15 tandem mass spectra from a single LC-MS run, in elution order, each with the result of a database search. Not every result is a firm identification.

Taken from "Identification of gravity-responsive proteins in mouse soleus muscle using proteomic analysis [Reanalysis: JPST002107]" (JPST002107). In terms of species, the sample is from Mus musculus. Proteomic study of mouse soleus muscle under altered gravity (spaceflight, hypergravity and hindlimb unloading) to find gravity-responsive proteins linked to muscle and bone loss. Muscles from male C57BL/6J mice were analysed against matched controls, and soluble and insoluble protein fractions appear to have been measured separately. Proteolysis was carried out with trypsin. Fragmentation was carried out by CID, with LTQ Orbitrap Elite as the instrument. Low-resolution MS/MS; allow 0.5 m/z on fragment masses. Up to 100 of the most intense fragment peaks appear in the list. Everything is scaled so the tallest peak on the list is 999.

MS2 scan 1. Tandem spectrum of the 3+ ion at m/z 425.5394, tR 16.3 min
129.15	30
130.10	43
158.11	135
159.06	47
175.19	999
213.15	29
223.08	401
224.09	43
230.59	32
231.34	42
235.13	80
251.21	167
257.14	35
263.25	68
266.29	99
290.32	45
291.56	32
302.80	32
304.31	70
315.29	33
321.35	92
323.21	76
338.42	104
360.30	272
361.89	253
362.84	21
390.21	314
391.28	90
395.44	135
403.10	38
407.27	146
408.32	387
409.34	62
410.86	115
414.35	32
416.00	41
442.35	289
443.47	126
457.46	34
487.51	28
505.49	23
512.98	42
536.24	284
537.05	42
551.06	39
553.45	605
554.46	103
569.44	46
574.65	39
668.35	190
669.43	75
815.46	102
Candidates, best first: {"HKH[Carbamidomethyl]FDQSYR": 0.30, "HK[Carbamidomethyl]HFDQSYR": 0.25, "[Carbamidomethyl]-HKHFDQSYR": 0.15, "H[Carbamidomethyl]KHFDQSYR": 0.05}
Localization is not certain.
Peaks accounted for (best match):
y1 +R: 175.19
y2 +Y: 338.42
y4 +QS: 553.45
y5 +D: 668.35
y6 +F: 815.46
y6 2+: 408.32
y7 2+ +H[Carbamidomethyl]: 505.49
y8 2+ +K: 569.44
b2 +HK: 266.29
b4 2+ +H[Carbamidomethyl]F: 304.31
b5 2+ +D: 361.89
b8 2+ +QSY: 551.06
y1-NH3: 158.11
y2-NH3: 321.35
y3-H2O: 407.27
b3-H2O: 442.35
y4 isotope: 554.46
y5 isotope: 669.43

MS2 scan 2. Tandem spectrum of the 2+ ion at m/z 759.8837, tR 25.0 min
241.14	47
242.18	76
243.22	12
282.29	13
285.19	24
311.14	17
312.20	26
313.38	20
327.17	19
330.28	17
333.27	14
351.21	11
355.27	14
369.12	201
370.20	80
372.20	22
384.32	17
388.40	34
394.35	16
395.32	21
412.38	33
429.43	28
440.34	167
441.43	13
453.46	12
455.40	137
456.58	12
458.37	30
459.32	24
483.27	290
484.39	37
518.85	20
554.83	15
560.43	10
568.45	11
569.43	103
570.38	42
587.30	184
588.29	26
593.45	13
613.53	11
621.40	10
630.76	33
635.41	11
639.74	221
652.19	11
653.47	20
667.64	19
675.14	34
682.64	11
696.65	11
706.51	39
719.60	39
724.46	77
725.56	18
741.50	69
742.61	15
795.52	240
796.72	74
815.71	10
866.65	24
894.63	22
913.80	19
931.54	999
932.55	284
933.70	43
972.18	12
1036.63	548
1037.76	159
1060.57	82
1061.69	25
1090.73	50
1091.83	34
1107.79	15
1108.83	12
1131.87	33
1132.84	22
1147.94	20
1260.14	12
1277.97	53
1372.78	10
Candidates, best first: no peptide assigned

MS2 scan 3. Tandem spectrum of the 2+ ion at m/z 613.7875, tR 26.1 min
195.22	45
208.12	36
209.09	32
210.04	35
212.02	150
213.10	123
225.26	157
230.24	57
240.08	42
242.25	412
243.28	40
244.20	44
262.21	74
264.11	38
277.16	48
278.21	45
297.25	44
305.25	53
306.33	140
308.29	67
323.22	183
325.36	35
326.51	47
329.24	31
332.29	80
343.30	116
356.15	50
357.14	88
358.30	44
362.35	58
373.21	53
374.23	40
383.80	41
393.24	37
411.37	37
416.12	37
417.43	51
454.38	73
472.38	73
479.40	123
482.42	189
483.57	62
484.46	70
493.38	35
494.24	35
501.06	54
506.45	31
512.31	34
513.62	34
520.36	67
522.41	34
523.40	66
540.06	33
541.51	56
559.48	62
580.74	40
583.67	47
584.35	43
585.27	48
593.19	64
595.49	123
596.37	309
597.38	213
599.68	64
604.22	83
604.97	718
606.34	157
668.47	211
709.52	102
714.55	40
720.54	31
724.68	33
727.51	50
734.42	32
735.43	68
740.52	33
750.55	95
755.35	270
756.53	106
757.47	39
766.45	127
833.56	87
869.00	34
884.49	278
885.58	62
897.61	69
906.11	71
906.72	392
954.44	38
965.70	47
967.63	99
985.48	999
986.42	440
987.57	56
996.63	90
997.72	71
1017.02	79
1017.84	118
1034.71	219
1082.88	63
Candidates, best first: {"LQTESGE[Carbamidomethyl]YSR": 0.30}
Peaks accounted for:
y2 +SR: 262.21
y5 +GE[Carbamidomethyl]Y: 668.47
y6 +S: 755.35
y7 +E: 884.49
y8 +T: 985.48
b2 +LQ: 242.25
b3 +T: 343.30
b4 +E: 472.38
b5 +S: 559.48
y2-H2O: 244.20
b2-NH3: 225.26
b3-H2O: 325.36
b4-H2O: 454.38
parent-H2O 2+: 604.97
y6 isotope: 756.53
y7 isotope: 885.58
y8 isotope: 986.42

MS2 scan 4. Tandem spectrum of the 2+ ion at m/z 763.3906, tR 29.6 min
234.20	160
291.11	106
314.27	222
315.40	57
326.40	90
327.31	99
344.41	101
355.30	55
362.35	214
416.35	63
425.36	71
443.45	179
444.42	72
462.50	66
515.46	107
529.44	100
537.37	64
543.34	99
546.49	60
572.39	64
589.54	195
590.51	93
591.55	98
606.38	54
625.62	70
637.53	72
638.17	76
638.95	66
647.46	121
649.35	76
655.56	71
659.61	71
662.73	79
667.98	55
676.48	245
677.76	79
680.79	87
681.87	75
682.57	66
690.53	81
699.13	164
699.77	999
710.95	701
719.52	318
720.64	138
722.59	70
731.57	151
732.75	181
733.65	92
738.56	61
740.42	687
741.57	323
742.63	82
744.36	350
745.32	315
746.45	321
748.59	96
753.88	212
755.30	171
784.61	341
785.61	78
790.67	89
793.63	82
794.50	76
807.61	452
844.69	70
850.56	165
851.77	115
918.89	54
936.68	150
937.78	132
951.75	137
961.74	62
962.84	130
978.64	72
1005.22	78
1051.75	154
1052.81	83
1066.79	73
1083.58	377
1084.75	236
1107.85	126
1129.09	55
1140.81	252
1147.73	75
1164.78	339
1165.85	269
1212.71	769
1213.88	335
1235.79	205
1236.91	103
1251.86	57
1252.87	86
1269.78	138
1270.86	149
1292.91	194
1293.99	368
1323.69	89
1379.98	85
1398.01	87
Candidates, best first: {"KK[Carbamidomethyl]EFEMSNLQSK": 0.60, "[Carbamidomethyl]-KKEFEMSNLQSK": 0.05}
Localization is not certain.
Peaks accounted for (best match):
y2 +SK: 234.20
y3 +Q: 362.35
y5 +NL: 589.54
y6 +S: 676.48
y7 +M: 807.61
y8 +E: 936.68
y9 +F: 1083.58
y10 +E: 1212.71
y11 +K[Carbamidomethyl]: 1398.01
y11 2+: 699.77
b2 +KK[Carbamidomethyl]: 314.27
b3 +E: 443.45
b5 +FE: 719.52
b6 +M: 850.56
b8 +SN: 1051.75
b9 +L: 1164.78
b10 +Q: 1292.91
y3-H2O: 344.41
y6-NH3: 659.61
b3-H2O: 425.36
b9-NH3: 1147.73
b11 2+ or y11-H2O 2+: 690.53
b3 isotope: 444.42
b5 isotope: 720.64
b8 isotope: 1052.81
y9 isotope: 1084.75
b9 isotope: 1165.85
y10 isotope: 1213.88

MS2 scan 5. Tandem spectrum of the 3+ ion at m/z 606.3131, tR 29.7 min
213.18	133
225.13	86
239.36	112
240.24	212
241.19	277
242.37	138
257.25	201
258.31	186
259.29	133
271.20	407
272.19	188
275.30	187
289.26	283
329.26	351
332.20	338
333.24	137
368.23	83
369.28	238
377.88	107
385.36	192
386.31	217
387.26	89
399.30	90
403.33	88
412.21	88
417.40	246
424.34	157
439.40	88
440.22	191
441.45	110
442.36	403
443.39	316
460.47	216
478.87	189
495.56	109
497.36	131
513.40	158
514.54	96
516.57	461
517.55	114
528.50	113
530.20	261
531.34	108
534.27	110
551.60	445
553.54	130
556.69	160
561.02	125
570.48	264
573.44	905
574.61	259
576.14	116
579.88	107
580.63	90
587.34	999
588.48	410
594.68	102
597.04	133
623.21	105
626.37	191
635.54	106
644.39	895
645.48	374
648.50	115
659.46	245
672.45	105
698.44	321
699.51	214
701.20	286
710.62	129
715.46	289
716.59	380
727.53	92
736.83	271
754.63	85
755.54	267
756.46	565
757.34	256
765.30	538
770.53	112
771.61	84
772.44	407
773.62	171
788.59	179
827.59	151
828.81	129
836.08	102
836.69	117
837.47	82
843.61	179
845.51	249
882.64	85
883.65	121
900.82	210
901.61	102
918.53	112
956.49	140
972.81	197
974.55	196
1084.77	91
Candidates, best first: {"C[Carbamidomethyl]KQLEE[Carbamidomethyl]EQQALQKK": 0.45, "C[Carbamidomethyl]KQLEEE[Carbamidomethyl]QQALQKK": 0.20, "C[Carbamidomethyl]KQLEEEQQALQK[Carbamidomethyl]K": 0.05}
Localization is not certain.
Peaks accounted for (best match):
y2 +KK: 275.30
y3 +Q: 403.33
y4 +L: 516.57
y5 +A: 587.34
y6 +Q: 715.46
y7 +Q: 843.61
y9 2+ +E[Carbamidomethyl]E: 579.88
y10 2+ +E: 644.39
y11 2+ +L: 701.20
y12 2+ +Q: 765.30
b2 +C[Carbamidomethyl]K: 289.26
b4 +QL: 530.20
b5 +E: 659.46
b6 +E[Carbamidomethyl]: 845.51
b7 +E: 974.55
b8 2+ +Q: 551.60
b13 2+: 836.08
b2-H2O: 271.20
y4 isotope: 517.55
b4 isotope: 531.34
y5 isotope: 588.48

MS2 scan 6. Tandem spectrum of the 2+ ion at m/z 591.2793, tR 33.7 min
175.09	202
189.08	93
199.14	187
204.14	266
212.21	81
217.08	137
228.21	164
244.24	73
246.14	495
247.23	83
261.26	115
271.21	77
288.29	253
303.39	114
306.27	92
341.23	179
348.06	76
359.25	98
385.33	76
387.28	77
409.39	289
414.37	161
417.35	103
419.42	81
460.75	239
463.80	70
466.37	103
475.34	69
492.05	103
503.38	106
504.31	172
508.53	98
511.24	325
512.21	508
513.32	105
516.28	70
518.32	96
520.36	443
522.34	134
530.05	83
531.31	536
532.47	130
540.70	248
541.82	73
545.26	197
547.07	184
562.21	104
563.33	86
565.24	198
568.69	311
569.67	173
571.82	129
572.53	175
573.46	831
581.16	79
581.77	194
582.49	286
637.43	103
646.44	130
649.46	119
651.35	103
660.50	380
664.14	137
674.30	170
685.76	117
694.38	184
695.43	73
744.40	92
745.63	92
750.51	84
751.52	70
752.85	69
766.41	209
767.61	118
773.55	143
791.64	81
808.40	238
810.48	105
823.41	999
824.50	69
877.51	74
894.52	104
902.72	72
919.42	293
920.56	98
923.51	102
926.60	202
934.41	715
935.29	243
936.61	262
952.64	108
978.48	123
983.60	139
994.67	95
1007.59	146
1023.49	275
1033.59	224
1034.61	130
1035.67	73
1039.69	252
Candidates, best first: {"[Carbamidomethyl]-TPC[Carbamidomethyl]EEVYVK": 0.45, "TPC[Carbamidomethyl]E[Carbamidomethyl]EVYVK": 0.20, "TPC[Carbamidomethyl]EE[Carbamidomethyl]VYVK": 0.10}
Localization is not certain.
Peaks accounted for (best match):
y2 +VK: 246.14
y3 +Y: 409.39
y5 +EV: 637.43
y6 +E: 766.41
y7 +C[Carbamidomethyl]: 926.60
y7 2+: 463.80
y8 +P: 1023.49
y8 2+: 512.21
b4: 545.26
b5 +E: 674.30
a2 or y2-H2O: 228.21
parent-H2O 2+: 582.49
y6 isotope: 767.61

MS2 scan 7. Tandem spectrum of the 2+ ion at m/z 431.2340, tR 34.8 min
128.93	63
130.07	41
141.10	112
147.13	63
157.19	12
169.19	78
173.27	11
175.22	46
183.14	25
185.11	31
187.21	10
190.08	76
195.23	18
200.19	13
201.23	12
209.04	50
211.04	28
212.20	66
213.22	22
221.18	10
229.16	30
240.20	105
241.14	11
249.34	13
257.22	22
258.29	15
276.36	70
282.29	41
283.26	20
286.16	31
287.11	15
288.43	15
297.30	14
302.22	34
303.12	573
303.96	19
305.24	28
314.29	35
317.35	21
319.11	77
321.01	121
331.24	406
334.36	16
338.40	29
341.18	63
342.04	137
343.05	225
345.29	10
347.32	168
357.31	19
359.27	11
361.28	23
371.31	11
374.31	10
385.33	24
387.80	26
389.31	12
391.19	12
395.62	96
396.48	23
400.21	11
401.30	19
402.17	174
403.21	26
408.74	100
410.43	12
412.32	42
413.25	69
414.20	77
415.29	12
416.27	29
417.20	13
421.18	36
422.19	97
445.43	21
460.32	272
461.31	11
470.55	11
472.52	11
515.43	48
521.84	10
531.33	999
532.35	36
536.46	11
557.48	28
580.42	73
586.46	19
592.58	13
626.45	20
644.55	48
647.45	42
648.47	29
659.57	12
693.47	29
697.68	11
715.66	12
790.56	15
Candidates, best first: {"[Carbamidomethyl]-C[Carbamidomethyl]LALATR": 0.90}
Peaks accounted for:
y1 +R: 175.22
y2 +T: 276.36
y3 +A: 347.32
y4 +L: 460.32
y5 +A: 531.33
y6 +L: 644.55
b2 +[Carbamidomethyl]-C[Carbamidomethyl]L: 331.24
b3 +A: 402.17
b4 +L: 515.43
y6-H2O: 626.45
a1: 190.08
a2: 303.12
parent-H2O 2+: 422.19
b3 isotope: 403.21
y4 isotope: 461.31
y5 isotope: 532.35

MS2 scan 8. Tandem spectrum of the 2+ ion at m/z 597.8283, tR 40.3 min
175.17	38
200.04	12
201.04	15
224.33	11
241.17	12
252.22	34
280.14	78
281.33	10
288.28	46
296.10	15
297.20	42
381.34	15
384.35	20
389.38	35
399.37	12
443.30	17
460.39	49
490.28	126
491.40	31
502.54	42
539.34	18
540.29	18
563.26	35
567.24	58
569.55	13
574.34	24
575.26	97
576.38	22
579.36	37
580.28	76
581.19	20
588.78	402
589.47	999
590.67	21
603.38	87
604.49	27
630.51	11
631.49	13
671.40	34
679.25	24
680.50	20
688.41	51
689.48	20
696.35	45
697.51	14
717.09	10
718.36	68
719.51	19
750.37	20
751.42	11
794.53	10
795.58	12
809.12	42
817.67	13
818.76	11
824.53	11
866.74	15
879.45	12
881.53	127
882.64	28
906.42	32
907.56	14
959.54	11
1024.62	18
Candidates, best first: {"QK[Carbamidomethyl]YDITTLR": 0.35, "[Carbamidomethyl]-QKYDITTLR": 0.35}
Localization is not certain.
Peaks accounted for (best match):
y1 +R: 175.17
y2 +L: 288.28
y3 +T: 389.38
y4 +T: 490.28
y5 +I: 603.38
y6 +D: 718.36
y7 +Y: 881.53
b2-NH3: 297.20
b3-NH3: 460.39
b4-H2O: 574.34
b4-NH3: 575.26
b5-NH3: 688.41
parent-H2O 2+: 588.78
y4 isotope: 491.40
b4-NH3 isotope: 576.38
y5 isotope: 604.49
b5-NH3 isotope: 689.48
y6 isotope: 719.51
y7 isotope: 882.64

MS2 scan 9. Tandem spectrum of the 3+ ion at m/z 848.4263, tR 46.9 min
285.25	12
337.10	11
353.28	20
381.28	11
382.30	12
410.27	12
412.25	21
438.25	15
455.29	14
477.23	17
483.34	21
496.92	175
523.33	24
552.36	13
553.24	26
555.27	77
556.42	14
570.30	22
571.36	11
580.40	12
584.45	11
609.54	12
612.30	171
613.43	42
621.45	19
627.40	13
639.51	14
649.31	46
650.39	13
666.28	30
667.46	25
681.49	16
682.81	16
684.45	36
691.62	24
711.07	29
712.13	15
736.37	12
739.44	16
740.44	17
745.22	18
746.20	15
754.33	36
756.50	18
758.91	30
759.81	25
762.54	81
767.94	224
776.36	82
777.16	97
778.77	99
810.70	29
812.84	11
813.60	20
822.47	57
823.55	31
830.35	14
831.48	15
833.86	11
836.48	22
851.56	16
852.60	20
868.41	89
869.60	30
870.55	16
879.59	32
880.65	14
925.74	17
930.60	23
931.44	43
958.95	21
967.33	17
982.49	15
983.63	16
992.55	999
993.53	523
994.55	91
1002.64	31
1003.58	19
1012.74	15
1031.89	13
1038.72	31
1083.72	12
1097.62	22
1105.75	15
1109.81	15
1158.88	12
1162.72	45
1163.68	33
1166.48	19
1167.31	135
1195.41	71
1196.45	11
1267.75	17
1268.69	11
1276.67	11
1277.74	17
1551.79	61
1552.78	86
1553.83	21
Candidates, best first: no peptide assigned

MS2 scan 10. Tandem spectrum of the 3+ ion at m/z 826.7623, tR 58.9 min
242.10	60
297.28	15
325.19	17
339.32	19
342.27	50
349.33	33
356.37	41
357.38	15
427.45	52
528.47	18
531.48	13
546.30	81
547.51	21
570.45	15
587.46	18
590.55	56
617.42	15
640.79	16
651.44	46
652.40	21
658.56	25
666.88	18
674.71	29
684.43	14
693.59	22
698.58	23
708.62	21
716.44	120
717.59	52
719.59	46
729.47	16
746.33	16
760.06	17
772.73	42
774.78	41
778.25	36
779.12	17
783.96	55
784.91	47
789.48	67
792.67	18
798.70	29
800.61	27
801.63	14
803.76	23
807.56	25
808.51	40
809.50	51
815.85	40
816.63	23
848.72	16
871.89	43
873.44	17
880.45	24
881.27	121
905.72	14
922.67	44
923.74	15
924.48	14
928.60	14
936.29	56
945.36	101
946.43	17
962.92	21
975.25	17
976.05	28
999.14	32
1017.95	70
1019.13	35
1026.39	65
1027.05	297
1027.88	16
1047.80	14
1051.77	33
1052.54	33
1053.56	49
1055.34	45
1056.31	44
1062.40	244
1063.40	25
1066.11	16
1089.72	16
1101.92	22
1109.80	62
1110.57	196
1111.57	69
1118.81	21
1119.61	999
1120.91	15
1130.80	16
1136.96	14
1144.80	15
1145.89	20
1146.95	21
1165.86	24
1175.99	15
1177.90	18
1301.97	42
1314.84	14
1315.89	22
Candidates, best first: {"LQLSKNVLC[Carbamidomethyl]SAC[Carbamidomethyl]SGQGGKSGAVQK with an M+1 precursor": 0.95}
Peaks accounted for:
y21 2+: 1062.40
y22 2+ +L: 1118.81
b17 2+: 881.27
b18 2+ +K: 945.36
y3-H2O: 356.37

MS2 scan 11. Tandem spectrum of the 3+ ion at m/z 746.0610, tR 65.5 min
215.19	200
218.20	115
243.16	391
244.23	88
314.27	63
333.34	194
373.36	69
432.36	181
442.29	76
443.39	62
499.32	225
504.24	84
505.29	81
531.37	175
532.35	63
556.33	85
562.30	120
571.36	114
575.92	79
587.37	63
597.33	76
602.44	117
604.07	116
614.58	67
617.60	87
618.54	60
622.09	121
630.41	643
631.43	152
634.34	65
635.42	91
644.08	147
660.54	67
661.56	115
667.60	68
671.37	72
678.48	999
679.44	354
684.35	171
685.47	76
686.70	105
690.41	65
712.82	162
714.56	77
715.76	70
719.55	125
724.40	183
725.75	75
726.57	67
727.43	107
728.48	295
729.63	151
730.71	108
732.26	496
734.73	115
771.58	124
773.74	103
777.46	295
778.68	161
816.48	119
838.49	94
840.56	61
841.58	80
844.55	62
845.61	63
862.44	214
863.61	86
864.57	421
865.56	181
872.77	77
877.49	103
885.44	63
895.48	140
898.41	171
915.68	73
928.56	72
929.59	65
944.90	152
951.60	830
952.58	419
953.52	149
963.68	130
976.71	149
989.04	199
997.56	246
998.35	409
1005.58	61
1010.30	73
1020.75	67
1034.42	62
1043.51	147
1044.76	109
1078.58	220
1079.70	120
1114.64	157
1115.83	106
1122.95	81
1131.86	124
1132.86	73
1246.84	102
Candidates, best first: {"IEAQNKPFDAK[Carbamyl]SSVFVVDAK": 0.90}
Peaks accounted for:
y2 +AK: 218.20
y3 +D: 333.34
y4 +V: 432.36
y5 +V: 531.37
y6 +F: 678.48
y8 +SV: 864.57
y9 +S: 951.60
y11 2+ +AK[Carbamyl]: 597.33
y13 2+ +FD: 728.48
y18 2+: 997.56
b2 +IE: 243.16
b3 +A: 314.27
b4 +Q: 442.29
b5 +N: 556.33
b6 +K: 684.35
b8 +PF: 928.56
b9 +D: 1043.51
b10 +A: 1114.64
b18 2+: 1010.30
y6-H2O: 660.54
b15-H2O 2+: 844.55
a2: 215.19
y5 isotope: 532.35
y6 isotope: 679.44
b6 isotope: 685.47
y8 isotope: 865.56
b10 isotope: 1115.83

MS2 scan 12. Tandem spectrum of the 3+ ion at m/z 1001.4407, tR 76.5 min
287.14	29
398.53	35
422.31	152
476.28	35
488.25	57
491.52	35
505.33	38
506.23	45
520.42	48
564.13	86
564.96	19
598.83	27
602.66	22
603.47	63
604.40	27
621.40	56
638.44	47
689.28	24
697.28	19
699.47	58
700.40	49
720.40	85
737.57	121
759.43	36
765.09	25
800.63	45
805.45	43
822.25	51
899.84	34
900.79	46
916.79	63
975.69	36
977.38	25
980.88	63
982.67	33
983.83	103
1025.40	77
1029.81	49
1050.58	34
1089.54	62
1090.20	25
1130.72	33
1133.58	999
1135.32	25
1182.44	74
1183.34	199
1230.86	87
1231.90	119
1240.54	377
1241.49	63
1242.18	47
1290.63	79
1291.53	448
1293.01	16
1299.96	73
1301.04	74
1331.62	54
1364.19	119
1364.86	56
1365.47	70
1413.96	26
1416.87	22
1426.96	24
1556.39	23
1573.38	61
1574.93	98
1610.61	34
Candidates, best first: {"C[Carbamidomethyl]NFTDVSEC[Carbamidomethyl]Q[Deamidated]YTVTGLSPGDRYEFR": 0.85}
Peaks accounted for:
y8 2+: 520.42
y9 2+ +S: 564.13
y12 2+ +TGL: 699.47
y17 2+: 1025.40
y18 2+ +E: 1090.20
y19 2+ +S: 1133.58
y20 2+ +V: 1183.34
y21 2+ +D: 1240.54
y22 2+ +T: 1291.53
y23 2+ +F: 1364.86
b3 +C[Carbamidomethyl]NF: 422.31
b6 +TDV: 737.57
b4-NH3: 506.23
b6-NH3: 720.40
y21-H2O 2+ or y21-NH3 2+: 1231.90

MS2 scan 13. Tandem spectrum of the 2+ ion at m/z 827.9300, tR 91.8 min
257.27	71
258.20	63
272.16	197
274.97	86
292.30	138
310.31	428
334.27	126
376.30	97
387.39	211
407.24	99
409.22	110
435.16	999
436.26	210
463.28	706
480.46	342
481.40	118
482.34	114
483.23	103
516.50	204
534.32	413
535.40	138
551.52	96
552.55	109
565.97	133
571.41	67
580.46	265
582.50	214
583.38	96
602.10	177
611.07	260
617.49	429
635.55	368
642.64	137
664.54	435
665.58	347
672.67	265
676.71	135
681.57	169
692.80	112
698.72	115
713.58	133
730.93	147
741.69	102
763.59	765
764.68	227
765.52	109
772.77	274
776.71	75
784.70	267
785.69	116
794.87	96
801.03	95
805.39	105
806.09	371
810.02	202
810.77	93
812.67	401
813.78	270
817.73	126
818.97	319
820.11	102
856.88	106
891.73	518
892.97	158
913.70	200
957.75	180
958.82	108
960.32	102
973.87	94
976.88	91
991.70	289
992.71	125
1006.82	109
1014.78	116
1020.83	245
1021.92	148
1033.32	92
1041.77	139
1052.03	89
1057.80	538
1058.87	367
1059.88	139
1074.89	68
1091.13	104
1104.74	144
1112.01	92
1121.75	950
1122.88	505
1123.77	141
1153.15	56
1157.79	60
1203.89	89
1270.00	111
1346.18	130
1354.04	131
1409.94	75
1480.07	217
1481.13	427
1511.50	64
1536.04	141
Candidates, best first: {"C[Pyro-carbamidomethyl]QYVTEKVLAAVYK": 0.70}
Peaks accounted for:
y2 +YK: 310.31
y4 +AV: 480.46
y5 +A: 551.52
y6 +L: 664.54
y7 +V: 763.59
y8 +K: 891.73
y9 +E: 1020.83
y10 +T: 1121.75
y11 2+ +V: 611.07
b2 +C[Pyro-carbamidomethyl]Q: 272.16
b3 +Y: 435.16
b4 +V: 534.32
b5 +T: 635.55
b8 +EKV: 991.70
y2-H2O: 292.30
b10-H2O: 1157.79
a3: 407.24
b9 or y10-NH3: 1104.74
parent-H2O 2+: 818.97
b3 isotope: 436.26
y4 isotope: 481.40
b4 isotope: 535.40
y7 isotope: 764.68
b8 isotope: 992.71
y9 isotope: 1021.92
y10 isotope: 1122.88

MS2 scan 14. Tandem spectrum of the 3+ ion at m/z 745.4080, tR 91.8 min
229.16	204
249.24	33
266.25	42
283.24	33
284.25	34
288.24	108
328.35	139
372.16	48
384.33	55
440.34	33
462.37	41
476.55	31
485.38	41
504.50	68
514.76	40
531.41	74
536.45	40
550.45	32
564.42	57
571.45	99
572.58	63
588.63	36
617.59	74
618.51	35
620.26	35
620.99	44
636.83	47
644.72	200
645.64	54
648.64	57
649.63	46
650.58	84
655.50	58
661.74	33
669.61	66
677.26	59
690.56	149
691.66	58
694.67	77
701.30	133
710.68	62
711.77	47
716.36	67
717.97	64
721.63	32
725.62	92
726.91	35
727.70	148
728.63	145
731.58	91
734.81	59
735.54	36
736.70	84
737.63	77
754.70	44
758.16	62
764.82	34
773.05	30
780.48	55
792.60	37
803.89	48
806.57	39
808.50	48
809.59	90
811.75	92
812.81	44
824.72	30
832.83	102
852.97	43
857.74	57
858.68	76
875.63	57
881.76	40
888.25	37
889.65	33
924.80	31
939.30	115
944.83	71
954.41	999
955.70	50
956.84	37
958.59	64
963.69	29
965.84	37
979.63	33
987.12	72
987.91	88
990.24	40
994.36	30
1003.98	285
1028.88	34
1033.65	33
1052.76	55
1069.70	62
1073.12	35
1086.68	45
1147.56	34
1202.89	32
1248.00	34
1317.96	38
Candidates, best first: {"DIVPGDIVE[Carbamidomethyl]VAVGDKVPADIR": 0.45, "DIVPGDIVEVAVGDKVPAD[Carbamidomethyl]IR": 0.15, "DIVPGDIVEVAVGDKVPAD[Carbamidomethyl]LR": 0.10, "DIVPGD[Carbamidomethyl]IVEVAVGDKVPADIR": 0.10}
Peaks accounted for (best match):
y2 +IR: 288.24
y5 +PAD: 571.45
y10: 1069.70
y18 2+: 954.41
y19 2+ +V: 1003.98
b2 +DI: 229.16
b3 +V: 328.35
b8: 809.59
b16 2+: 832.83
y20-H2O 3+: 701.30

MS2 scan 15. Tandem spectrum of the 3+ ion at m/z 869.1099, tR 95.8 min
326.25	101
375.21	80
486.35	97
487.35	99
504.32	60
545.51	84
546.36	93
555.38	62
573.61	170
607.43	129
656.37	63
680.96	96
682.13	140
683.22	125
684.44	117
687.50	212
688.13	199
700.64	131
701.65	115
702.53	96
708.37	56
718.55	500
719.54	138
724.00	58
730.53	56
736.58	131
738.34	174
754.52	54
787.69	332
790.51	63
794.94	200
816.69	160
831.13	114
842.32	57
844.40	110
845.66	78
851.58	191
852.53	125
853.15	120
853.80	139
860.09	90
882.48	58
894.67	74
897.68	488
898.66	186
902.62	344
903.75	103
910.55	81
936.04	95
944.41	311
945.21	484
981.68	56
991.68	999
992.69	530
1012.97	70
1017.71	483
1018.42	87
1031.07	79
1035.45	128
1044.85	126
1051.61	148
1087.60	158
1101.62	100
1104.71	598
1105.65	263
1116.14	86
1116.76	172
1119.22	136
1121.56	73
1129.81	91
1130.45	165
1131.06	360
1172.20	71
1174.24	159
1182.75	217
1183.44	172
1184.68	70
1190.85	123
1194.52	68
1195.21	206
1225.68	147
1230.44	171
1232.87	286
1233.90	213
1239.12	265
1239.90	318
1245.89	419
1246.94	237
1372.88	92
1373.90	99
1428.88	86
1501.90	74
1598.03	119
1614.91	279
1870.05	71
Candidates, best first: {"NLFETLPLDSIGQGEPSAYGNINR": 0.85}
Peaks accounted for:
y5: 573.61
y6 +Y: 736.58
y8 +SA: 894.67
y9 +P: 991.68
y13 2+: 682.13
y14 2+ +I: 738.34
y18 2+: 944.41
y20 2+ +TL: 1051.61
y21 2+ +E: 1116.14
y23 2+ +LF: 1245.89
b3 +NLF: 375.21
b4 +E: 504.32
b6 +TL: 718.55
b13: 1428.88
b15 +GE: 1614.91
b18 +PSA: 1870.05
y5-H2O: 555.38
y7-NH3: 790.51
b4-H2O: 486.35
b4-NH3: 487.35
b6-H2O: 700.64
b8-H2O: 910.55
b6 isotope: 719.54
y9 isotope: 992.69